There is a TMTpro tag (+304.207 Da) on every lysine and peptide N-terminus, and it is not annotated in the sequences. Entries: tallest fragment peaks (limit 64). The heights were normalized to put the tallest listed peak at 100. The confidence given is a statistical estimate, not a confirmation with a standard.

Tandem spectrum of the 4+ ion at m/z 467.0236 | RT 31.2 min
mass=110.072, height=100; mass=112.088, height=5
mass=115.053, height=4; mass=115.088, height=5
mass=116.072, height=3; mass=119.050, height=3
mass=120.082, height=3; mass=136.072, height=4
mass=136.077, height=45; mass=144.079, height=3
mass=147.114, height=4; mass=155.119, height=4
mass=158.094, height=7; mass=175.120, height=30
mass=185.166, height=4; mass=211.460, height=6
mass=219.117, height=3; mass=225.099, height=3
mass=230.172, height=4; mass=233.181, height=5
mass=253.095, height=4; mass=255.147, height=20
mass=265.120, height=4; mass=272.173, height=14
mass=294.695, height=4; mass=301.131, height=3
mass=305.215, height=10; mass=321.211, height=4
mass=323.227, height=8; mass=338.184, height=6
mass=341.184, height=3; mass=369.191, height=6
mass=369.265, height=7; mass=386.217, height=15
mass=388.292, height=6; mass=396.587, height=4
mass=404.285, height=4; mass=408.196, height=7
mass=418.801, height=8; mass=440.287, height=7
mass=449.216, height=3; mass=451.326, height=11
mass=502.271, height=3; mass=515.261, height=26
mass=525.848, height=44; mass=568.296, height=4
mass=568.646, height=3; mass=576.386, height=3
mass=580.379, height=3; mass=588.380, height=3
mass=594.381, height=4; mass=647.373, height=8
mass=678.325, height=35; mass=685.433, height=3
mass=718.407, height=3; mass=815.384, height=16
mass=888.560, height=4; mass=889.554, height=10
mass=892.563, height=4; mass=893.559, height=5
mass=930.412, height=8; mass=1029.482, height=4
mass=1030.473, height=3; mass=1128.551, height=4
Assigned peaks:
175.120	y1 +R
272.173	y2 +P
386.217	y3 +N
515.261	y4 +E
678.325	y5 +Y
815.384	y6 +H
408.196	y6++
930.412	y7 +D
1029.482	y8 +V
1128.551	y9 +V
369.265	b1++ +K
418.801	b2++ +V
525.848	b4++ +VD
594.381	b5++ +H
396.587	b5+++
158.094	y1-NH3
255.147	y2-NH3
369.191	y3-NH3
225.099	DH-CO internal
253.095	DH internal
301.131	HY internal
110.072	imm. H
112.088	imm. R-NH3
136.077	imm. Y
305.215	whole tag
Putative peptide: KVVDHYENPR
Assignment confidence: confident
Modifications: only the fixed ones; Molecular formula: C71[13C]14H135N19[15N]4O23; Monoisotopic mass: 1864.0452 Da; Bonds covered: 9 of 9; Order not fixed by the main ion series: none

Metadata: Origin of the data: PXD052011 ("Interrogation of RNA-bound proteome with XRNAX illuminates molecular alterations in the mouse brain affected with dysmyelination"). The sample was obtained from Mus musculus. The sample: material: whole brain. The peptides result from digestion with trypsin. Spectra were acquired by HCD fragmentation; the instrument was Q Exactive HF-X.